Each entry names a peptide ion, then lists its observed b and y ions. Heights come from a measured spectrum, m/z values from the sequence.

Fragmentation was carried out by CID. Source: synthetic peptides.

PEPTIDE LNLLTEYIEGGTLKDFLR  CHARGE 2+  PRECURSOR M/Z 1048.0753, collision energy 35
341.2183   7% <b(3)>; 435.2714   25% <y(3)>; 454.3024   2% <b(4)>; 503.7876   1% <y(9)²⁺>; 550.2984   15% <y(4)>; 555.3501   3% <b(5)>; 624.8510   2% <y(11)²⁺>; 678.3933   13% <y(5)>;
684.3926   5% <b(6)>; 706.3826   7% <y(12)²⁺>; 770.9039   8% <y(13)²⁺>; 791.4774   12% <y(6)>; 821.4278   24% <y(14)²⁺>; 830.9432   14% <b(15)²⁺>; 847.4560   10% <b(7)>; 877.9698   25% <y(15)²⁺>;
892.5251   12% <y(7)>; 904.4775   2% <b(16)²⁺>; 934.5118   28% <y(16)²⁺>; 949.5466   24% <y(8)>; 960.5400   7% <b(8)>; 991.5333   10% <y(17)²⁺>; 1006.5680   100% <y(9)>; 1089.5826   4% <b(9)>;
1135.6106   86% <y(10)>; 1146.6041   2% <b(10)>; 1203.6256   2% <b(11)>; 1248.6947   61% <y(11)>; 1304.6732   2% <b(12)>; 1411.7579   54% <y(12)>; 1540.8005   26% <y(13)>; 1641.8483   34% <y(14)>;
1660.8793   19% <b(15)>; 1754.9324   4% <y(15)>; 1807.9476   2% <b(16)>; 1921.0317   5% <b(17)>

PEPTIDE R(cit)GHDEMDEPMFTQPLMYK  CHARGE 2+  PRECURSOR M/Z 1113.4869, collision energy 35
441.2166   4% <y(3)>; 467.1997   1% <b(4)>; 579.7880   4% <y(9)²⁺>; 651.3535   32% <y(5)>; 727.2828   3% <b(6)>; 779.4120   3% <y(6)>; 842.3098   2% <b(7)>; 880.4597   23% <y(7)>;
893.3822   4% <b(15)²⁺>; 937.9041   4% <y(15)²⁺>; 958.9024   2% <b(16)²⁺>; 971.3524   19% <b(8)>; 1006.4335   30% <y(16)²⁺>; 1027.5281   15% <y(8)>; 1034.9443   100% <y(17)²⁺>; 1040.4341   2% <b(17)²⁺>;
1158.5686   7% <y(9)>; 1199.4456   1% <b(10)>; 1255.6213   94% <y(10)>; 1346.5140   3% <b(11)>; 1384.6639   54% <y(11)>; 1447.5616   6% <b(12)>; 1499.6909   19% <y(12)>; 1575.6202   4% <b(13)>;
1630.7314   13% <y(13)>; 1759.7739   13% <y(14)>; 1785.7571   2% <b(15)>; 1874.8009   10% <y(15)>; 1916.7976   1% <b(16)>

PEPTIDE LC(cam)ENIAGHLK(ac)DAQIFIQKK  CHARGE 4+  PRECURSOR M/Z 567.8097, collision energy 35
274.1220   10% <b(2)>; 275.2078   1% <y(2)>; 332.2130   3% <y(5)²⁺>; 388.7551   2% <y(6)²⁺>; 403.2664   4% <y(3)>; 448.2082   2% <b(8)²⁺>; 452.7844   2% <y(7)²⁺>; 455.5591   3% <b(12)³⁺>;
488.3029   11% <y(8)²⁺>; 498.2453   1% <b(13)³⁺>; 504.2962   2% <y(12)³⁺>; 504.7502   1% <b(9)²⁺>; 516.3504   6% <y(4)>; 517.2075   4% <b(4)>; 523.3033   5% <y(13)³⁺>; 535.9399   3% <b(14)³⁺>;
545.8164   2% <y(9)²⁺>; 546.9824   11% <y(14)³⁺>; 584.9628   3% <b(15)³⁺>; 589.8030   1% <b(10)²⁺>; 622.6914   16% <y(16)³⁺>; 630.2916   4% <b(5)>; 647.3165   8% <b(11)²⁺>; 663.4188   14% <y(5)>;
665.7056   100% <y(17)³⁺>; 682.8350   5% <b(12)²⁺>; 687.4112   7% <y(11)²⁺>; 701.3287   2% <b(6)>; 708.0420   1% <b(18)³⁺>; 719.0491   61% <y(18)³⁺>; 746.8643   13% <b(13)²⁺>; 755.9407   2% <y(12)²⁺>;
758.3502   1% <b(7)>; 776.5029   7% <y(6)>; 784.4514   7% <y(13)²⁺>; 803.4063   3% <b(14)²⁺>; 819.9699   11% <y(14)²⁺>; 876.5120   4% <y(15)²⁺>; 904.5615   1% <y(7)>; 933.5334   3% <y(16)²⁺>

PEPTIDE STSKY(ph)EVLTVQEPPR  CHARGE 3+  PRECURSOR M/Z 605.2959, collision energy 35
175.1190   3% <y(1)>; 185.1159   4% <y(3)²⁺>; 272.1717   3% <y(2)>; 276.1190   1% <b(3)>; 313.6665   9% <y(5)²⁺>; 363.2007   11% <y(6)²⁺>; 369.2245   57% <y(3)>; 388.6468   2% <b(6)²⁺>;
404.2140   4% <b(4)>; 413.7245   22% <y(7)²⁺>; 438.1810   3% <b(7)²⁺>; 470.2665   10% <y(8)²⁺>; 494.7230   19% <b(8)²⁺>; 498.2671   43% <y(4)>; 519.8007   7% <y(9)²⁺>; 545.2468   31% <b(9)²⁺>;
584.3220   25% <y(10)²⁺>; 594.7811   28% <b(10)²⁺>; 626.3256   100% <y(5)>; 647.2437   5% <b(5)>; 658.8103   38% <b(11)²⁺>; 705.8369   4% <y(11)²⁺>; 723.3316   89% <b(12)²⁺>; 725.3940   17% <y(6)>;
769.8843   2% <y(12)²⁺>; 771.8580   5% <b(13)²⁺>; 776.2863   7% <b(6)>; 813.4004   4% <y(13)²⁺>; 820.3844   5% <b(14)²⁺>; 826.4418   18% <y(7)>; 863.9242   2% <y(14)²⁺>; 875.3546   13% <b(7)>;
939.5258   2% <y(8)>; 988.4387   20% <b(8)>; 1089.4863   9% <b(9)>; 1188.5548   5% <b(10)>

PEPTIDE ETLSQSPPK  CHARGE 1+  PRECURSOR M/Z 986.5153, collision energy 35
341.2183   100% <y(3)>; 428.2504   35% <y(4)>; 431.2137   2% <b(4)>; 556.3090   5% <y(5)>; 559.2722   1% <b(5)>; 643.3409   17% <y(6)>; 646.3043   6% <b(6)>; 743.3570   2% <b(7)>;
756.4250   10% <y(7)>; 840.4098   1% <b(8)>; 857.4727   19% <y(8)>

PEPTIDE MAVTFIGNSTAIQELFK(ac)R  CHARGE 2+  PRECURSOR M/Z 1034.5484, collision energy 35
302.1533   1% <b(3)>; 345.2245   10% <y(2)>; 403.2010   2% <b(4)>; 492.2929   29% <y(3)>; 550.2694   6% <b(5)>; 574.3271   1% <y(9)²⁺>; 605.3770   19% <y(4)>; 617.8431   2% <y(10)²⁺>;
663.3535   20% <b(6)>; 703.3754   2% <y(12)²⁺>; 720.3749   5% <b(7)>; 734.4196   33% <y(5)>; 759.9174   7% <y(13)²⁺>; 833.4516   11% <y(14)²⁺>; 834.4178   9% <b(8)>; 862.4781   80% <y(6)>;
883.9754   22% <y(15)²⁺>; 921.4499   17% <b(9)>; 933.5096   6% <y(16)²⁺>; 947.4926   1% <b(17)²⁺>; 969.0282   2% <y(17)²⁺>; 975.5622   45% <y(7)>; 1022.4976   7% <b(10)>; 1046.5994   38% <y(8)>;
1093.5347   12% <b(11)>; 1147.6470   32% <y(9)>; 1206.6188   23% <b(12)>; 1234.6790   35% <y(10)>; 1334.6772   12% <b(13)>; 1348.7219   25% <y(11)>; 1405.7434   100% <y(12)>; 1463.7198   13% <b(14)>;
1518.8275   39% <y(13)>; 1576.8040   17% <b(15)>; 1665.8959   6% <y(14)>; 1723.8723   9% <b(16)>; 1766.9436   3% <y(15)>; 1893.9779   6% <b(17)>

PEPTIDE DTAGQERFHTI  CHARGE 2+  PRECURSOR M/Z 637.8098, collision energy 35
233.1496   7% <y(2)>; 370.2085   7% <y(3)>; 473.1991   3% <b(5)>; 494.2540   10% <y(8)²⁺>; 521.7387   70% <b(9)²⁺>; 529.7725   13% <y(9)²⁺>; 572.2625   100% <b(10)²⁺>; 580.2964   37% <y(10)²⁺>;
602.2416   7% <b(6)>; 673.3780   10% <y(5)>; 758.3428   10% <b(7)>; 802.4206   10% <y(6)>; 905.4112   20% <b(8)>; 987.5007   7% <y(8)>; 1042.4701   20% <b(9)>

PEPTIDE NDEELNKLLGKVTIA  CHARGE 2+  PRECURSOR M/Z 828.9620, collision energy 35
304.1867   2% <y(3)>; 351.2314   1% <y(7)²⁺>; 359.1198   9% <b(3)>; 403.2551   3% <y(4)>; 407.7735   1% <y(8)²⁺>; 471.8210   2% <y(9)²⁺>; 488.1623   18% <b(4)>; 528.8424   1% <y(10)²⁺>;
531.3501   7% <y(5)>; 535.2798   2% <b(9)²⁺>; 563.7906   1% <b(10)²⁺>; 585.3845   5% <y(11)²⁺>; 588.3715   30% <y(6)>; 601.2464   13% <b(5)>; 627.8381   6% <b(11)²⁺>; 649.9058   9% <y(12)²⁺>;
677.3723   62% <b(12)²⁺>; 701.4556   22% <y(7)>; 714.4271   34% <y(13)²⁺>; 715.2893   48% <b(6)>; 727.8961   32% <b(13)²⁺>; 771.9405   16% <y(14)²⁺>; 784.4381   95% <b(14)²⁺>; 814.5397   13% <y(8)>;
843.3843   11% <b(7)>; 942.6346   11% <y(9)>; 956.4683   38% <b(8)>; 1056.6776   12% <y(10)>; 1069.5524   100% <b(9)>; 1126.5739   19% <b(10)>; 1169.7616   9% <y(11)>; 1254.6688   20% <b(11)>;
1298.8042   4% <y(12)>; 1353.7373   11% <b(12)>; 1454.7849   1% <b(13)>

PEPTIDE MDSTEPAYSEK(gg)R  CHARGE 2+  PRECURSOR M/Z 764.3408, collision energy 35
247.0747   2% <b(2)>; 334.1067   2% <b(3)>; 417.2568   9% <y(2)>; 435.1544   1% <b(4)>; 482.7460   8% <y(7)²⁺>; 546.2994   14% <y(3)>; 547.2673   2% <y(8)²⁺>; 564.1970   11% <b(5)>;
597.7911   2% <y(9)²⁺>; 633.3315   18% <y(4)>; 641.3071   17% <y(10)²⁺>; 698.8206   3% <y(11)²⁺>; 732.2869   4% <b(7)>; 796.3948   9% <y(5)>; 867.4319   3% <y(6)>; 895.3502   5% <b(8)>;
964.4847   100% <y(7)>; 1093.5272   8% <y(8)>; 1111.4248   2% <b(10)>; 1194.5750   2% <y(9)>; 1353.5627   2% <b(11)>

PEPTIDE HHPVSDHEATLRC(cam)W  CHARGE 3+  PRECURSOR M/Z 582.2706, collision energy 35
205.0972   15% <y(1)>; 365.1278   8% <y(2)>; 368.1840   2% <y(5)²⁺>; 372.1779   8% <b(3)>; 405.6857   62% <b(7)²⁺>; 468.2238   6% <y(7)²⁺>; 470.2070   87% <b(8)²⁺>; 471.2463   58% <b(4)>;
505.7256   60% <b(9)²⁺>; 521.2289   29% <y(3)>; 536.7533   56% <y(8)²⁺>; 556.2494   31% <b(10)²⁺>; 558.2783   12% <b(5)>; 594.2667   4% <y(9)²⁺>; 612.7914   4% <b(11)²⁺>; 634.3130   27% <y(4)>;
637.7828   19% <y(10)²⁺>; 673.3052   42% <b(6)>; 687.3170   29% <y(11)²⁺>; 690.8420   19% <b(12)²⁺>; 735.3607   65% <y(5)>; 770.8573   13% <b(13)²⁺>; 804.3728   4% <y(13)²⁺>; 806.3978   100% <y(6)>;
810.3641   15% <b(7)>; 935.4404   44% <y(7)>; 1072.4993   6% <y(8)>; 1274.5582   2% <y(10)>